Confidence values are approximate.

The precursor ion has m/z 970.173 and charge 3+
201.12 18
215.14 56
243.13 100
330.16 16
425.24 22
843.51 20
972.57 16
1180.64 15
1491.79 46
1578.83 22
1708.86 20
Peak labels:
- 201.12: int(VT)
- 215.14: a2
- 243.13: b2
- 425.24: b4-H2O
- 843.51: y8
- 1180.64: y11
- 1491.79: y14
- 1578.83: y15
Candidate: IEVTLDGVSSTVESPVDAHESVLNAALR
Conf.: 0.60
Could also be: another sequence or form (0.40)

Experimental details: Biological source: Microbacterium sp. Experimental condition: strain: Viu2A. The proteins underwent trypsin digestion. Mass spectrometer: Q Exactive HF.